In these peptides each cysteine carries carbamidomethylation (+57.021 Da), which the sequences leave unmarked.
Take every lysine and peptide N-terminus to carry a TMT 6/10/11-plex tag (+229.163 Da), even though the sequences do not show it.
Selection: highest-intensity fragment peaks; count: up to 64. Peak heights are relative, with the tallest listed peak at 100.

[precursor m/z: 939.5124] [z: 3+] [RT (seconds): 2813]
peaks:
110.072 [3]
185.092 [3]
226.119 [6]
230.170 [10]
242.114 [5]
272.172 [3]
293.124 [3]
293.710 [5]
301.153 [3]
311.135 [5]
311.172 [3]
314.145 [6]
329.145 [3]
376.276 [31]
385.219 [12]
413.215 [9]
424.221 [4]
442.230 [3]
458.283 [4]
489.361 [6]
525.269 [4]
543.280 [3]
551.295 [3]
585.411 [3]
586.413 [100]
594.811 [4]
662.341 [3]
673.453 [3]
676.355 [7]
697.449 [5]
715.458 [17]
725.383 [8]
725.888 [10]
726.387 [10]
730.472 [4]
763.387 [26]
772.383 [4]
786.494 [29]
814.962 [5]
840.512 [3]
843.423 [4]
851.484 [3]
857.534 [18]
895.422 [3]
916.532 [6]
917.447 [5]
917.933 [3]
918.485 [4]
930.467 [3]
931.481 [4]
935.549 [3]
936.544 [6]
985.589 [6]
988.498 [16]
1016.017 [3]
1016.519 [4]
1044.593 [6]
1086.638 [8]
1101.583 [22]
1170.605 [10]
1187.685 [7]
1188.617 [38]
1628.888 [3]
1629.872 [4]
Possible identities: {"LDSMSPQLSPGSSLTTQAAEPLK": 0.99}
Modifications: only the fixed ones
Chemical formula: C116[13C]8H208N28[15N]2O41S
Calculated mass: 2815.5043 Da
Error: +3.9 ppm
Bonds covered: 15 of 22
Fragment matches:
376.276,y1
489.361,y2
586.413,y3
293.710,y3++
715.458,y4
786.494,y5
857.534,y6
985.589,y7
1086.638,y8
1187.685,y9
814.962,y14++
458.283,b2
676.355,b4
763.387,b5
988.498,b7
1101.583,b8
1188.617,b9
697.449,y4-H2O
840.512,y6-NH3
1170.605,b9-H2O
185.092,int SP
226.119,int PQ
242.114,int SPG
301.153,int TQA
329.145,int SPGS
442.230,int PGSSL
543.280,int PGSSLT
230.170,cleaved tag

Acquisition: Sample species: Rattus norvegicus. Adenohypophysis lysed in 8 M urea, reduced, alkylated, trypsin digested, TMT labelled, high-pH reverse-phase fractionated, IMAC phosphopeptide enrichment; EASY-nLC 1200 nanoLC coupled to Q Exactive HF-X, DDA, MaxQuant. Sample details: material: adenohypophysis; multiplexed conditions: negative control and GnRH (gonadorelin) treated. Proteins were subjected to digestion with trypsin. Acquired with HCD fragmentation.